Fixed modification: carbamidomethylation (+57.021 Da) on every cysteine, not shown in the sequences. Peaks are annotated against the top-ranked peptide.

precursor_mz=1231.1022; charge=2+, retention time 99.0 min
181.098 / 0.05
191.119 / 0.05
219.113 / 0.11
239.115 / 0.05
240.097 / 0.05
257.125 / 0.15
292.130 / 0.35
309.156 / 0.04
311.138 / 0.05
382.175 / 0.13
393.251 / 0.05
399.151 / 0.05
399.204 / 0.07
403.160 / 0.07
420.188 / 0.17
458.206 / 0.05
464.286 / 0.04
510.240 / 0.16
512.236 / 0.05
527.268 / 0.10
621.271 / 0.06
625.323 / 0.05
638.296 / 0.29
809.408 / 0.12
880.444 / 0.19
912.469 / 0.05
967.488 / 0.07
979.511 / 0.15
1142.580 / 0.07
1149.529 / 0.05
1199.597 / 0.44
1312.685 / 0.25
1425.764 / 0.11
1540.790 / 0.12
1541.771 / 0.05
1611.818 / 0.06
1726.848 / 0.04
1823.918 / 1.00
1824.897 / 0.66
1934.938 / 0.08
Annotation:
mz,ion
393.251,y3 +FVK
464.286,y4 +A
809.408,y7 +SEE
880.444,y8 +A
979.511,y9 +V
1142.580,y10 +Y
1199.597,y11 +G
1312.685,y12 +I
1425.764,y13 +I
1540.790,y14 +D
1611.818,y15 +A
1726.848,y16 +D
1823.918,y17 +P
912.469,y17^2
219.113,b2 +AF
382.175,b3 +Y
510.240,b4 +Q
638.296,b5 +Q
1149.529,b10
1934.938,y18-NH3
967.488,y18-H2O^2
621.271,b5-NH3
191.119,a2
257.125,int(QQ)
292.130,int(YQ)
311.138,int(FY)
399.151,int(PDAD)
420.188,int(YQQ)
512.236,int(PDADI)
625.323,int(PDADII)
Interpretation: AFYQQPDADIIGYVASEEAFVK [99%]
Modified residues: none | Molecular formula: C114H165N25O36 | Mass error: +2.0 ppm | Observed mass: 2460.190 Da

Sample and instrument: The sample was sourced from Bos taurus. Recorded for this sample: material: hypothalamic arcuate nucleus. Cleavage enzyme: trypsin. MS instrument: Q Exactive HF | fragmentation: HCD.